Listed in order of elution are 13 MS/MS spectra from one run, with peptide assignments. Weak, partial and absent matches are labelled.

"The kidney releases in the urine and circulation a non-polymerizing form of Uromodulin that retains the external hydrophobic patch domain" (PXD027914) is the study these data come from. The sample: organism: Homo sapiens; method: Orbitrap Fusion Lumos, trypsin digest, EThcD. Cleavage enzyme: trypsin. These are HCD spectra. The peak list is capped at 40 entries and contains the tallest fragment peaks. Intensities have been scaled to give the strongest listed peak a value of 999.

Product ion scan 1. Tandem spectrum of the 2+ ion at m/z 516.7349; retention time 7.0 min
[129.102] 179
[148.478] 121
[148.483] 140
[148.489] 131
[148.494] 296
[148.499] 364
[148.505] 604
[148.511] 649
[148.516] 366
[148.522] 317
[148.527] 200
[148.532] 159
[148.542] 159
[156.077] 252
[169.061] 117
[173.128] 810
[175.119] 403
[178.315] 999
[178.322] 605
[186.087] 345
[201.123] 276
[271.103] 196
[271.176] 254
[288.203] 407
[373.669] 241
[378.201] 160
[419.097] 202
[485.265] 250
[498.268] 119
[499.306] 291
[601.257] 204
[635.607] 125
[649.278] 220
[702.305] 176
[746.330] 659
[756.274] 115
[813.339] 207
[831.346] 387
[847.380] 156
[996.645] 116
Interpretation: TVETTTQDH via the M+1 peak
Assignment confidence: 0.90
Other possibilities: none in contention
Matched intensity: 21%
Bonds covered: 5 of 8
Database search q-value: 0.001
Observed mass: 1031.455 Da (M+1 peak)
Order not shown by the fragments: T1-V2, T5-Q7
Fragment ions:
[129.102] 179 <unassigned>
[148.478] 121 <unassigned>
[148.483] 140 <unassigned>
[148.489] 131 <unassigned>
[148.494] 296 <unassigned>
[148.499] 364 <unassigned>
[148.505] 604 <unassigned>
[148.511] 649 <unassigned>
[148.516] 366 <unassigned>
[148.522] 317 <unassigned>
[148.527] 200 <unassigned>
[148.532] 159 <unassigned>
[148.542] 159 <unassigned>
[156.077] 252 <y1+>
[169.061] 117 <unassigned>
[173.128] 810 <a2+>
[175.119] 403 <unassigned>
[178.315] 999 <unassigned>
[178.322] 605 <unassigned>
[186.087] 345 <unassigned>
[201.123] 276 <b2+>
[271.103] 196 <y2+>
[271.176] 254 <unassigned>
[288.203] 407 <unassigned>
[373.669] 241 <unassigned>
[378.201] 160 <unassigned>
[419.097] 202 <unassigned>
[485.265] 250 <unassigned>
[498.268] 119 <unassigned>
[499.306] 291 <unassigned>
[601.257] 204 <y5+>
[635.607] 125 <unassigned>
[649.278] 220 <unassigned>
[702.305] 176 <y6+>
[746.330] 659 <unassigned>
[756.274] 115 <unassigned>
[813.339] 207 <y7-H2O+>
[831.346] 387 <y7+>
[847.380] 156 <unassigned>
[996.645] 116 <unassigned>

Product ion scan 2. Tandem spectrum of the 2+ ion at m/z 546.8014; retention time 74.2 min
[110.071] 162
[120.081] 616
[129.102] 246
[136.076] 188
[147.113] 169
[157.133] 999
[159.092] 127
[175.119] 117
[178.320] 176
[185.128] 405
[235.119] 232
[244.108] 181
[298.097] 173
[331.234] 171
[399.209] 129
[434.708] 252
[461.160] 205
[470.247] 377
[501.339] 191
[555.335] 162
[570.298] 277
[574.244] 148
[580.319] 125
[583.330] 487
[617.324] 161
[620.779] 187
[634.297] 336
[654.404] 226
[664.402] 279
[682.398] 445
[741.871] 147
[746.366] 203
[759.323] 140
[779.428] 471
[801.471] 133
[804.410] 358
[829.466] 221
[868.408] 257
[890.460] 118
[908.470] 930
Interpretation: ALEDYGLAIK
Assignment confidence: 0.99
Other possibilities: none in contention
Matched intensity: 38%
Bonds covered: 6 of 9
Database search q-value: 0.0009
Observed mass: 1091.588 Da
Order not shown by the fragments: A1-L2, G6-L7, A8-I9
Fragment ions:
[110.071] 162 <unassigned>
[120.081] 616 <unassigned>
[129.102] 246 <y1-H2O+>
[136.076] 188 <immonium Y>
[147.113] 169 <y1+>
[157.133] 999 <a2+>
[159.092] 127 <unassigned>
[175.119] 117 <unassigned>
[178.320] 176 <unassigned>
[185.128] 405 <b2+>
[235.119] 232 <unassigned>
[244.108] 181 <unassigned>
[298.097] 173 <unassigned>
[331.234] 171 <y3+>
[399.209] 129 <unassigned>
[434.708] 252 <unassigned>
[461.160] 205 <unassigned>
[470.247] 377 <unassigned>
[501.339] 191 <y5+>
[555.335] 162 <unassigned>
[570.298] 277 <unassigned>
[574.244] 148 <unassigned>
[580.319] 125 <unassigned>
[583.330] 487 <unassigned>
[617.324] 161 <unassigned>
[620.779] 187 <unassigned>
[634.297] 336 <unassigned>
[654.404] 226 <unassigned>
[664.402] 279 <y6+>
[682.398] 445 <unassigned>
[741.871] 147 <unassigned>
[746.366] 203 <unassigned>
[759.323] 140 <unassigned>
[779.428] 471 <y7+>
[801.471] 133 <unassigned>
[804.410] 358 <unassigned>
[829.466] 221 <unassigned>
[868.408] 257 <unassigned>
[890.460] 118 <y8-H2O+>
[908.470] 930 <y8+>

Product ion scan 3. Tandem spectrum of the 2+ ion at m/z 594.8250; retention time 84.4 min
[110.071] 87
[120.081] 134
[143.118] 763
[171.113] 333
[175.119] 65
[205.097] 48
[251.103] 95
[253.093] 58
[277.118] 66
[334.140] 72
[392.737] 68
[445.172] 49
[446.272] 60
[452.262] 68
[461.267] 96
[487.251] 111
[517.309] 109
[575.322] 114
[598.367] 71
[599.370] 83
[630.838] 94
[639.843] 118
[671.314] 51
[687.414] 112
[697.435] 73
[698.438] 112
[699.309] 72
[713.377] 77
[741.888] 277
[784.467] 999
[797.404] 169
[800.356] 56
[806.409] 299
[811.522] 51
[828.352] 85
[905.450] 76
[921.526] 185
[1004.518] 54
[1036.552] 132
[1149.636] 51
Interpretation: LAVDLNTMVGR
Assignment confidence: 0.60
Other possibilities: LAVDLNAM[Oxidation]VAR 0.10
Observed mass: 1187.635 Da
Fragment ions under the best match:
[110.071] 87 <unassigned>
[120.081] 134 <unassigned>
[143.118] 763 <unassigned>
[171.113] 333 <unassigned>
[175.119] 65 <y1+>
[205.097] 48 <unassigned>
[251.103] 95 <unassigned>
[253.093] 58 <unassigned>
[277.118] 66 <unassigned>
[334.140] 72 <unassigned>
[392.737] 68 <unassigned>
[445.172] 49 <unassigned>
[446.272] 60 <unassigned>
[452.262] 68 <unassigned>
[461.267] 96 <unassigned>
[487.251] 111 <unassigned>
[517.309] 109 <unassigned>
[575.322] 114 <unassigned>
[598.367] 71 <unassigned>
[599.370] 83 <unassigned>
[630.838] 94 <unassigned>
[639.843] 118 <unassigned>
[671.314] 51 <unassigned>
[687.414] 112 <unassigned>
[697.435] 73 <unassigned>
[698.438] 112 <unassigned>
[699.309] 72 <unassigned>
[713.377] 77 <unassigned>
[741.888] 277 <unassigned>
[784.467] 999 <unassigned>
[797.404] 169 <unassigned>
[800.356] 56 <unassigned>
[806.409] 299 <unassigned>
[811.522] 51 <unassigned>
[828.352] 85 <unassigned>
[905.450] 76 <y8+>
[921.526] 185 <unassigned>
[1004.518] 54 <y9+>
[1036.552] 132 <unassigned>
[1149.636] 51 <unassigned>

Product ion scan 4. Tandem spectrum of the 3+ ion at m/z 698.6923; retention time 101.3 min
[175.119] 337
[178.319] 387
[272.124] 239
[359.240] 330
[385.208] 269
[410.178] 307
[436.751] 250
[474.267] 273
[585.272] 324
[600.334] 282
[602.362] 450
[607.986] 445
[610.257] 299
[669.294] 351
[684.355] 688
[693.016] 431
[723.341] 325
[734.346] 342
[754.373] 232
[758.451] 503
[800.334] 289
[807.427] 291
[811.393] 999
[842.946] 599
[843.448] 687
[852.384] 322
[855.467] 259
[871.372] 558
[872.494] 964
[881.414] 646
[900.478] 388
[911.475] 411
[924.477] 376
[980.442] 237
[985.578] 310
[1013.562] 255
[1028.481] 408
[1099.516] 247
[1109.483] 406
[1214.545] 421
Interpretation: [Carbamyl]-ASAHAEIEQELNGVKDALR
Assignment confidence: 0.55
Other possibilities: none in contention
Observed mass: 2093.055 Da
Fragment ions:
[175.119] 337 <y1+>
[178.319] 387 <unassigned>
[272.124] 239 <unassigned>
[359.240] 330 <y3+>
[385.208] 269 <unassigned>
[410.178] 307 <b4+>
[436.751] 250 <y8++>
[474.267] 273 <y4+>
[585.272] 324 <unassigned>
[600.334] 282 <unassigned>
[602.362] 450 <y5+>
[607.986] 445 <y16+++>
[610.257] 299 <b6+>
[669.294] 351 <unassigned>
[684.355] 688 <unassigned>
[693.016] 431 <parent-NH3+++>
[723.341] 325 <b7+>
[734.346] 342 <unassigned>
[754.373] 232 <unassigned>
[758.451] 503 <y7+>
[800.334] 289 <unassigned>
[807.427] 291 <y14++>
[811.393] 999 <unassigned>
[842.946] 599 <y15++>
[843.448] 687 <y15++ isotope>
[852.384] 322 <b8+>
[855.467] 259 <y8-NH3+>
[871.372] 558 <unassigned>
[872.494] 964 <y8+>
[881.414] 646 <unassigned>
[900.478] 388 <unassigned>
[911.475] 411 <y16++>
[924.477] 376 <unassigned>
[980.442] 237 <b9+>
[985.578] 310 <y9+>
[1013.562] 255 <unassigned>
[1028.481] 408 <unassigned>
[1099.516] 247 <unassigned>
[1109.483] 406 <b10+>
[1214.545] 421 <unassigned>

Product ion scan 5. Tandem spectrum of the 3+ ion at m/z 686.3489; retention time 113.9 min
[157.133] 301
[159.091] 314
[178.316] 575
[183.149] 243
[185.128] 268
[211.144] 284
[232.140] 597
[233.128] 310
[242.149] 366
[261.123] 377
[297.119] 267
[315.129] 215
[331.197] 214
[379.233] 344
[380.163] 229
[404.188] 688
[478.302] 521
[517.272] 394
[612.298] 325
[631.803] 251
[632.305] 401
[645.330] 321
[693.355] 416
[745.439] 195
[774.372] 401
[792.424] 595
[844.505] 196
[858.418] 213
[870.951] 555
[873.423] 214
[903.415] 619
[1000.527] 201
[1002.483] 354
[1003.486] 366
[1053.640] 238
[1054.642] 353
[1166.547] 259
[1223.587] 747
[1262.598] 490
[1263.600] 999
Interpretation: EGQPPLAVPYVEEQLGDGR via the M+3 peak
Assignment confidence: 0.50
Other possibilities: EGQPPLAVPYVEEQIGDGR via the M+3 peak 0.50
Observed mass: 2056.025 Da (M+3 peak)
Fragment ions under the best match:
[157.133] 301 <internal LA-CO>
[159.091] 314 <unassigned>
[178.316] 575 <unassigned>
[183.149] 243 <internal PL-CO>
[185.128] 268 <internal LA>
[211.144] 284 <internal PL>
[232.140] 597 <y2+>
[233.128] 310 <internal PY-CO>
[242.149] 366 <internal QL>
[261.123] 377 <internal PY>
[297.119] 267 <b3-H2O+>
[315.129] 215 <b3+>
[331.197] 214 <unassigned>
[379.233] 344 <internal PPLA>
[380.163] 229 <unassigned>
[404.188] 688 <y4+>
[478.302] 521 <internal PPLAV>
[517.272] 394 <y5+>
[612.298] 325 <unassigned>
[631.803] 251 <y11++>
[632.305] 401 <y11++ isotope>
[645.330] 321 <y6+>
[693.355] 416 <b7+>
[745.439] 195 <unassigned>
[774.372] 401 <y7+>
[792.424] 595 <b8+>
[844.505] 196 <unassigned>
[858.418] 213 <unassigned>
[870.951] 555 <unassigned>
[873.423] 214 <unassigned>
[903.415] 619 <y8+>
[1000.527] 201 <unassigned>
[1002.483] 354 <y9+>
[1003.486] 366 <y9+ isotope>
[1053.640] 238 <unassigned>
[1054.642] 353 <unassigned>
[1166.547] 259 <unassigned>
[1223.587] 747 <unassigned>
[1262.598] 490 <y11+>
[1263.600] 999 <y11+ isotope>

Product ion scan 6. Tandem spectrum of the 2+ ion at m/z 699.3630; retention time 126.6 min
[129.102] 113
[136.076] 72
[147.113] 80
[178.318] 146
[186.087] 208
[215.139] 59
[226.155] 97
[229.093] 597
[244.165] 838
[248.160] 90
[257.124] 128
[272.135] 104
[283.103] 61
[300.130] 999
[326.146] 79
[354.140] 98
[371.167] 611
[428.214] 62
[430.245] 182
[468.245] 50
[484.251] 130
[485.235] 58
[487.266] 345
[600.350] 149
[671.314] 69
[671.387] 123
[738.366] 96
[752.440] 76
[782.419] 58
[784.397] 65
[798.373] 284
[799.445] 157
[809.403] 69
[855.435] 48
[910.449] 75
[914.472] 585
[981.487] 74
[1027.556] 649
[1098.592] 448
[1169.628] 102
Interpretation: [Carbamyl]-ANAALDQAIGWPK
Assignment confidence: 0.85
Other possibilities: none in contention
Matched intensity: 86%
Bonds covered: 11 of 12
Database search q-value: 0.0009
Observed mass: 1396.711 Da
Order not shown by the fragments: A1-N2
Fragment ions:
[129.102] 113 <y1-H2O+>
[136.076] 72 <unassigned>
[147.113] 80 <y1+>
[178.318] 146 <unassigned>
[186.087] 208 <internal NA>
[215.139] 59 <unassigned>
[226.155] 97 <y2-H2O+>
[229.093] 597 <b2+>
[244.165] 838 <y2+>
[248.160] 90 <unassigned>
[257.124] 128 <internal NAA>
[272.135] 104 <a3+>
[283.103] 61 <b3-NH3+>
[300.130] 999 <b3+>
[326.146] 79 <unassigned>
[354.140] 98 <b4-NH3+>
[371.167] 611 <b4+>
[428.214] 62 <internal ALDQ>
[430.245] 182 <y3+>
[468.245] 50 <unassigned>
[484.251] 130 <b5+>
[485.235] 58 <unassigned>
[487.266] 345 <y4+>
[600.350] 149 <y5+>
[671.314] 69 <unassigned>
[671.387] 123 <y6+>
[738.366] 96 <unassigned>
[752.440] 76 <unassigned>
[782.419] 58 <y7-NH3+>
[784.397] 65 <unassigned>
[798.373] 284 <b8+>
[799.445] 157 <y7+>
[809.403] 69 <unassigned>
[855.435] 48 <unassigned>
[910.449] 75 <unassigned>
[914.472] 585 <y8+>
[981.487] 74 <unassigned>
[1027.556] 649 <y9+>
[1098.592] 448 <y10+>
[1169.628] 102 <y11+>

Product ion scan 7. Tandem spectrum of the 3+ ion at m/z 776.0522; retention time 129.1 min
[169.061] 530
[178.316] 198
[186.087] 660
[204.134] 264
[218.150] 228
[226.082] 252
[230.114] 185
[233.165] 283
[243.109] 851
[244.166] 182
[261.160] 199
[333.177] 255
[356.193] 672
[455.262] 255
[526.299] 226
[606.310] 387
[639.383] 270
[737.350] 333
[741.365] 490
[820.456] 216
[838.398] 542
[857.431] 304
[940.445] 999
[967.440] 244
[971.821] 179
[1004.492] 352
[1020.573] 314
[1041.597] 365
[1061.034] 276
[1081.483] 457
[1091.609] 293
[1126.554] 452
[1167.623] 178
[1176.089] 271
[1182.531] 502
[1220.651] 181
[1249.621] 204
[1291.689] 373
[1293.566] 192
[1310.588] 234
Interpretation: NQLVALFTQQTNETMSSVEGK via the M+1 peak
Assignment confidence: 0.95
Other possibilities: none in contention
Matched intensity: 48%
Bonds covered: 14 of 20
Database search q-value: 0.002
Observed mass: 2325.135 Da (M+1 peak)
Order not shown by the fragments: N1-Q2, F7-Q9, S16-V18, G20-K21
Fragment ions:
[169.061] 530 <unassigned>
[178.316] 198 <unassigned>
[186.087] 660 <unassigned>
[204.134] 264 <y2+>
[218.150] 228 <unassigned>
[226.082] 252 <b2-NH3+>
[230.114] 185 <internal TQ>
[233.165] 283 <internal LF-CO>
[243.109] 851 <b2+>
[244.166] 182 <unassigned>
[261.160] 199 <internal LF>
[333.177] 255 <y3+>
[356.193] 672 <b3+>
[455.262] 255 <b4+>
[526.299] 226 <b5+>
[606.310] 387 <y6+>
[639.383] 270 <b6+>
[737.350] 333 <y7+>
[741.365] 490 <unassigned>
[820.456] 216 <unassigned>
[838.398] 542 <y8+>
[857.431] 304 <unassigned>
[940.445] 999 <unassigned>
[967.440] 244 <y9+>
[971.821] 179 <unassigned>
[1004.492] 352 <unassigned>
[1020.573] 314 <unassigned>
[1041.597] 365 <unassigned>
[1061.034] 276 <unassigned>
[1081.483] 457 <y10+>
[1091.609] 293 <unassigned>
[1126.554] 452 <unassigned>
[1167.623] 178 <unassigned>
[1176.089] 271 <unassigned>
[1182.531] 502 <y11+>
[1220.651] 181 <unassigned>
[1249.621] 204 <unassigned>
[1291.689] 373 <unassigned>
[1293.566] 192 <y12-NH3+>
[1310.588] 234 <y12+>

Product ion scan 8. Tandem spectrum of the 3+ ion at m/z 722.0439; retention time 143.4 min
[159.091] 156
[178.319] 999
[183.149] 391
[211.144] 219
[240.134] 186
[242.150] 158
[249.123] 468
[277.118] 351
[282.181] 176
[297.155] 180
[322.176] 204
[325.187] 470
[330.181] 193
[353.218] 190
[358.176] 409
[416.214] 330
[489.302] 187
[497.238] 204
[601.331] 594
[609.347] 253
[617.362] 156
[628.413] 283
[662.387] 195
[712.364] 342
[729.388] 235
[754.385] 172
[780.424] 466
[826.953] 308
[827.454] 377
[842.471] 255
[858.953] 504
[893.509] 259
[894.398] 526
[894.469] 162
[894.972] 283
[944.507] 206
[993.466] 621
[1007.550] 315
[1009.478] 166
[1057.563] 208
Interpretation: EFVAPLAALNKEWGELTM[Oxidation]K via the M+1 peak
Assignment confidence: 0.45
Other possibilities: EFVAPLAAINKEWGELTM[Oxidation]K via the M+1 peak 0.15
Observed mass: 2163.110 Da (M+1 peak)
Fragment ions under the best match:
[159.091] 156 <immonium W>
[178.319] 999 <unassigned>
[183.149] 391 <unassigned>
[211.144] 219 <unassigned>
[240.134] 186 <unassigned>
[242.150] 158 <unassigned>
[249.123] 468 <a2+>
[277.118] 351 <b2+>
[282.181] 176 <unassigned>
[297.155] 180 <unassigned>
[322.176] 204 <unassigned>
[325.187] 470 <unassigned>
[330.181] 193 <unassigned>
[353.218] 190 <unassigned>
[358.176] 409 <b3-H2O+>
[416.214] 330 <unassigned>
[489.302] 187 <unassigned>
[497.238] 204 <unassigned>
[601.331] 594 <unassigned>
[609.347] 253 <unassigned>
[617.362] 156 <unassigned>
[628.413] 283 <unassigned>
[662.387] 195 <unassigned>
[712.364] 342 <unassigned>
[729.388] 235 <unassigned>
[754.385] 172 <unassigned>
[780.424] 466 <unassigned>
[826.953] 308 <y15-CH4SO++>
[827.454] 377 <y15-CH4SO++ isotope>
[842.471] 255 <unassigned>
[858.953] 504 <y15++>
[893.509] 259 <unassigned>
[894.398] 526 <unassigned>
[894.469] 162 <y16++>
[894.972] 283 <y16++ isotope>
[944.507] 206 <unassigned>
[993.466] 621 <unassigned>
[1007.550] 315 <unassigned>
[1009.478] 166 <y8+>
[1057.563] 208 <unassigned>

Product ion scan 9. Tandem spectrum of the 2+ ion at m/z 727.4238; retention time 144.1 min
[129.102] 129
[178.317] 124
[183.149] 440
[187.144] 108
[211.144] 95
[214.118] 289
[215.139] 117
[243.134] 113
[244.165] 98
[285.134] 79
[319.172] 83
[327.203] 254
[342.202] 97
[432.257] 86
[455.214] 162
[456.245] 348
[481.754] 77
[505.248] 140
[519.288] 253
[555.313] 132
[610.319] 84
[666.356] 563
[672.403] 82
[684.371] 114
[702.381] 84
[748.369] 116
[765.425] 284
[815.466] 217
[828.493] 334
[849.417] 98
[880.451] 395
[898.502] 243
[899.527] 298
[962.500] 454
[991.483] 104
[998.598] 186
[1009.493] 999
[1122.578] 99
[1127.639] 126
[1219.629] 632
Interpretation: [Carbamyl]-AVLEVAGVQNVLAK
Assignment confidence: 0.35
Other possibilities: none in contention
Observed mass: 1452.833 Da
Fragment ions:
[129.102] 129 <y1-H2O+>
[178.317] 124 <unassigned>
[183.149] 440 <unassigned>
[187.144] 108 <unassigned>
[211.144] 95 <unassigned>
[214.118] 289 <b2+>
[215.139] 117 <unassigned>
[243.134] 113 <unassigned>
[244.165] 98 <unassigned>
[285.134] 79 <unassigned>
[319.172] 83 <unassigned>
[327.203] 254 <b3+>
[342.202] 97 <internal VLE>
[432.257] 86 <unassigned>
[455.214] 162 <unassigned>
[456.245] 348 <b4+>
[481.754] 77 <unassigned>
[505.248] 140 <unassigned>
[519.288] 253 <unassigned>
[555.313] 132 <b5+>
[610.319] 84 <unassigned>
[666.356] 563 <unassigned>
[672.403] 82 <y6+>
[684.371] 114 <unassigned>
[702.381] 84 <unassigned>
[748.369] 116 <unassigned>
[765.425] 284 <unassigned>
[815.466] 217 <unassigned>
[828.493] 334 <y8+>
[849.417] 98 <unassigned>
[880.451] 395 <unassigned>
[898.502] 243 <unassigned>
[899.527] 298 <y9+>
[962.500] 454 <unassigned>
[991.483] 104 <unassigned>
[998.598] 186 <y10+>
[1009.493] 999 <unassigned>
[1122.578] 99 <unassigned>
[1127.639] 126 <y11+>
[1219.629] 632 <unassigned>

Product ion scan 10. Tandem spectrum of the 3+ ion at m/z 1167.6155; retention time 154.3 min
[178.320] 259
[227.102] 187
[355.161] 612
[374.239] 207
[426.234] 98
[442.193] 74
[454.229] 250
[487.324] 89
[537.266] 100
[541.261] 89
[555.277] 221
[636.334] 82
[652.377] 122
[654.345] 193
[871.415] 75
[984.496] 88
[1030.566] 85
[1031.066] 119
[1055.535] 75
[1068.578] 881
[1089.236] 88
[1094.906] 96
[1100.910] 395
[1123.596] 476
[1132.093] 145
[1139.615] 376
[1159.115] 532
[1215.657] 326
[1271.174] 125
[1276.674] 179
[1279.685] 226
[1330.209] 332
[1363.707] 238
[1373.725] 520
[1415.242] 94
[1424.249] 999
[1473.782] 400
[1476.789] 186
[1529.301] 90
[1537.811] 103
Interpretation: not identified
Observed mass: 3499.825 Da

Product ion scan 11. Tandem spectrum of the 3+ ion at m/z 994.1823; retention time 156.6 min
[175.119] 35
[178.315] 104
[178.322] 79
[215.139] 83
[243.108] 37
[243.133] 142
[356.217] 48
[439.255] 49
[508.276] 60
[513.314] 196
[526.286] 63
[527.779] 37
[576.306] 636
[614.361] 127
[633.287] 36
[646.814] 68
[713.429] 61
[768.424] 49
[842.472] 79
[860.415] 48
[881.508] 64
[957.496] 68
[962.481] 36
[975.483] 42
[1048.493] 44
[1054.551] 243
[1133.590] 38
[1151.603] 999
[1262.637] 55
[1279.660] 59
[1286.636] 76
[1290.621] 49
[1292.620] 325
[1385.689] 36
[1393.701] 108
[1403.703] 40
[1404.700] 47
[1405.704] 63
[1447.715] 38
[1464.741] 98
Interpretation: no confident match
Observed mass: 2979.525 Da

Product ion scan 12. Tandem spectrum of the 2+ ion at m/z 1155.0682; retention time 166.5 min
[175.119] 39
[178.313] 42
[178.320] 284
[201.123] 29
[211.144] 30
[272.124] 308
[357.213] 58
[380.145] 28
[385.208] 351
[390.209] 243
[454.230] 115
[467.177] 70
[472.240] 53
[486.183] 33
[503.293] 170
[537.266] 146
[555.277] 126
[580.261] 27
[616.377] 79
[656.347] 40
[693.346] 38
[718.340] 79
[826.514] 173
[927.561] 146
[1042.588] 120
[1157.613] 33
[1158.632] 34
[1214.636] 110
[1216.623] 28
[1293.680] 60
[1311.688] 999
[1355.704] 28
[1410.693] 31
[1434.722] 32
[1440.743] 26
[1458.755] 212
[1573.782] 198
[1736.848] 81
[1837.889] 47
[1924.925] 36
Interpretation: [Carbamyl]-DLLSTYDFPGDDTPIIIGSAR
Assignment confidence: 0.85
Other possibilities: none in contention
Matched intensity: 86%
Bonds covered: 16 of 20
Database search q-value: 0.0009
Observed mass: 2308.122 Da
Order not shown by the fragments: D1-L2, P14-I15, G18-A20
Fragment ions:
[175.119] 39 <y1+>
[178.313] 42 <unassigned>
[178.320] 284 <unassigned>
[201.123] 29 <internal LS>
[211.144] 30 <internal PI>
[272.124] 308 <b2+>
[357.213] 58 <a3+>
[380.145] 28 <internal TYD>
[385.208] 351 <b3+>
[390.209] 243 <y4+>
[454.230] 115 <b4-H2O+>
[467.177] 70 <internal STYD>
[472.240] 53 <b4+>
[486.183] 33 <internal PGDDT>
[503.293] 170 <y5+>
[537.266] 146 <unassigned>
[555.277] 126 <b5-H2O+>
[580.261] 27 <unassigned>
[616.377] 79 <y6+>
[656.347] 40 <y13++>
[693.346] 38 <unassigned>
[718.340] 79 <b6-H2O+>
[826.514] 173 <y8+>
[927.561] 146 <y9+>
[1042.588] 120 <y10+>
[1157.613] 33 <y11+>
[1158.632] 34 <unassigned>
[1214.636] 110 <y12+>
[1216.623] 28 <unassigned>
[1293.680] 60 <y13-H2O+>
[1311.688] 999 <y13+>
[1355.704] 28 <unassigned>
[1410.693] 31 <unassigned>
[1434.722] 32 <unassigned>
[1440.743] 26 <y14-H2O+>
[1458.755] 212 <y14+>
[1573.782] 198 <y15+>
[1736.848] 81 <y16+>
[1837.889] 47 <y17+>
[1924.925] 36 <y18+>

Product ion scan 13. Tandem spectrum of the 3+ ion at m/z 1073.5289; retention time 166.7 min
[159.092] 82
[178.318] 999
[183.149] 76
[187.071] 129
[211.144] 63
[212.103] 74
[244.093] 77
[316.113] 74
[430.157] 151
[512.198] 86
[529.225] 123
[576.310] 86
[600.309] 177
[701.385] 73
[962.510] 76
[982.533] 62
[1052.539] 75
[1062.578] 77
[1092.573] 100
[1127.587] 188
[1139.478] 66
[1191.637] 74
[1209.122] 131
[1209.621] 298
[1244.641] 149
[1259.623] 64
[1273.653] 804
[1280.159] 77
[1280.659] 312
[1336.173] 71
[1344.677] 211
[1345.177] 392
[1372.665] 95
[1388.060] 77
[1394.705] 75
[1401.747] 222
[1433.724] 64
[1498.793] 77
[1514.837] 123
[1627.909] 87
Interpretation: DAENVEAAYAFMNYLLKPDVMAAITNSVR via the M+2 peak
Assignment confidence: 0.99
Other possibilities: none in contention
Matched intensity: 62%
Bonds covered: 14 of 28
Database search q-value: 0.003
Observed mass: 3217.565 Da (M+2 peak)
Order not shown by the fragments: D1-A2, A10-Y14, P18-V20, M21-I24, T25-R29
Fragment ions:
[159.092] 82 <unassigned>
[178.318] 999 <unassigned>
[183.149] 76 <unassigned>
[187.071] 129 <b2+>
[211.144] 63 <unassigned>
[212.103] 74 <unassigned>
[244.093] 77 <internal EN>
[316.113] 74 <b3+>
[430.157] 151 <b4+>
[512.198] 86 <b5-NH3+>
[529.225] 123 <b5+>
[576.310] 86 <y5+>
[600.309] 177 <unassigned>
[701.385] 73 <y13++>
[962.510] 76 <y9+>
[982.533] 62 <unassigned>
[1052.539] 75 <unassigned>
[1062.578] 77 <unassigned>
[1092.573] 100 <unassigned>
[1127.587] 188 <y20++>
[1139.478] 66 <unassigned>
[1191.637] 74 <unassigned>
[1209.122] 131 <y21++>
[1209.621] 298 <y21++ isotope>
[1244.641] 149 <y22++>
[1259.623] 64 <unassigned>
[1273.653] 804 <y12+>
[1280.159] 77 <y23++>
[1280.659] 312 <y23++ isotope>
[1336.173] 71 <y24-NH3++>
[1344.677] 211 <y24++>
[1345.177] 392 <y24++ isotope>
[1372.665] 95 <unassigned>
[1388.060] 77 <unassigned>
[1394.705] 75 <unassigned>
[1401.747] 222 <y13+>
[1433.724] 64 <unassigned>
[1498.793] 77 <unassigned>
[1514.837] 123 <y14+>
[1627.909] 87 <y15+>